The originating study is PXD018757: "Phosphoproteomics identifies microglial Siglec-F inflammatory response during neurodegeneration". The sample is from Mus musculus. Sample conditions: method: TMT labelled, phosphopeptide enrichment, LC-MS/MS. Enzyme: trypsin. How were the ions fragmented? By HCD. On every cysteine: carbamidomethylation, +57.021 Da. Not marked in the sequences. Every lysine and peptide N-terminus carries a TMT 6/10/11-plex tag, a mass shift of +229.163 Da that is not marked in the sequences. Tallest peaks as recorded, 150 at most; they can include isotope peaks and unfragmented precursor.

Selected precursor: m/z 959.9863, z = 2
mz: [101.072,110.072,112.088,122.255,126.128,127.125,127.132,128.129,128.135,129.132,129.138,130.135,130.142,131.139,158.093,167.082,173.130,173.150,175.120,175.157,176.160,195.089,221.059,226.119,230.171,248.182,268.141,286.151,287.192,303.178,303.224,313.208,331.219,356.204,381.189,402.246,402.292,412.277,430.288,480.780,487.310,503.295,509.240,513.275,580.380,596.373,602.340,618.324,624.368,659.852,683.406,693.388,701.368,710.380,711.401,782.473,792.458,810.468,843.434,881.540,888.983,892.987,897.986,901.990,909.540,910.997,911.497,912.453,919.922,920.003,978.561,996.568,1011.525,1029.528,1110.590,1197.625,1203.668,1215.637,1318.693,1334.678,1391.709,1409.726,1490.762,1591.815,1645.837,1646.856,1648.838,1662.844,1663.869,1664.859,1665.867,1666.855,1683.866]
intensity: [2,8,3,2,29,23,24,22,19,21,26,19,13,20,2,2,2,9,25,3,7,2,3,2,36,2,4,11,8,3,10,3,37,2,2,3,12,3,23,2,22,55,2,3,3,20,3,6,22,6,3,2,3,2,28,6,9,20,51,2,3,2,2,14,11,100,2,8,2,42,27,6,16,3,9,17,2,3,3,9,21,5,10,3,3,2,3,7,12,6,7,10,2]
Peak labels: 101.07 = imm Q; 110.07 = imm H; 112.09 = imm R-NH3; 126.13 = tag reporter; 127.13 = tag reporter; 127.13 = tag reporter; 128.13 = tag reporter; 128.14 = tag reporter; 129.13 = tag reporter; 129.14 = tag reporter; 130.14 = tag reporter; 130.14 = tag reporter; 131.14 = tag reporter; 158.09 = y(1)-NH3; 175.12 = y(1); 195.09 = int(GH); 226.12 = int(PQ); 230.17 = cleaved tag; 286.15 = y(2)-NH3; 303.18 = y(2); 303.22 = a(1); 331.22 = b(1); 381.19 = int(VGHS); 402.25 = y(3); 402.29 = a(2); 412.28 = b(2)-H2O; 430.29 = b(2); 487.31 = b(3); 503.30 = y(4); 596.37 = a(4); 602.34 = b(10)-H3PO4^2; 618.32 = y(5); 624.37 = b(4); 659.85 = b(11)-H3PO4^2; 683.41 = a(5); 693.39 = b(5)-H2O; 710.38 = b(12)-H3PO4^2; 711.40 = b(5); 782.47 = a(6); 792.46 = b(6)-H2O; 810.47 = b(6); 843.43 = y(7); 881.54 = a(7); 909.54 = b(7); 911.00 = precursor-H3PO4^2; 911.50 = precursor-H3PO4^2 13C; 912.45 = y(8)-H3PO4; 978.56 = b(8)-H3PO4; 1011.53 = y(9)-H3PO4; 1110.59 = y(10)-H3PO4; 1197.63 = y(11)-H3PO4; 1203.67 = b(10)-H3PO4; 1318.69 = b(11)-H3PO4; 1334.68 = y(12)-H3PO4; 1391.71 = y(13)-H3PO4
Best hit: TVGHSVVS(+79.97)PQDTVQR, 99%
Modifications: phosphorylation on S8; Formula: C75[13C]4H133N23[15N]O29P; Theoretical neutral mass: 1917.9512 Da; Share of listed intensity explained: 81%; Backbone bonds with an ion: 13 of 14; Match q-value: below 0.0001; Taxon: Mus musculus; Neutral mass: 1917.958 Da; Residues whose order the peaks leave open: P9-Q10